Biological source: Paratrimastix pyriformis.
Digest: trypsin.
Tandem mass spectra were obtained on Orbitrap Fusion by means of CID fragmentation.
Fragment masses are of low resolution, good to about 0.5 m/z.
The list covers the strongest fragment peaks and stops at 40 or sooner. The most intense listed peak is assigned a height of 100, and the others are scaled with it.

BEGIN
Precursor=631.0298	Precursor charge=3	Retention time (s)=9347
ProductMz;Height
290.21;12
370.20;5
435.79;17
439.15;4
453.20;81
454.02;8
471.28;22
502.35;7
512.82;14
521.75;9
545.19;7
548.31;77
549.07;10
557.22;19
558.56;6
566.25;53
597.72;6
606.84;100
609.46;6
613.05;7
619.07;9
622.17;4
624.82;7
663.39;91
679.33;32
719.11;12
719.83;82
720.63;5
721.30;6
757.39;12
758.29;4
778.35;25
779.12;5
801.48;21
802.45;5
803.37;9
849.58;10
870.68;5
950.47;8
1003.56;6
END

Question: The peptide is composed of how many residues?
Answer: A total of 15 residues.

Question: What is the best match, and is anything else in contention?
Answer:
* (tmt)-TDPTILATAVLLYDR (99%)

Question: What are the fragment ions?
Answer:
- y2, 290.21
- y3, 453.20
- y4, 566.25
- y5, 679.33
- y6, 778.35
- y7, 849.58
- y8, 950.47
- b5, 757.39
- b6^2+, 435.79
- b7^2+, 471.28
- b8^2+, 521.75
- b9^2+, 557.22
- b10^2+, 606.84
- b11^2+, 663.39
- b12^2+, 719.83
- b13^2+, 801.48
- y9-18, 1003.56
- y9-18^2+, 502.35
- b8-18^2+, 512.82
- b9-18^2+, 548.31
- b10-18^2+, 597.72
- y3 13C, 454.02
- b5 13C, 758.29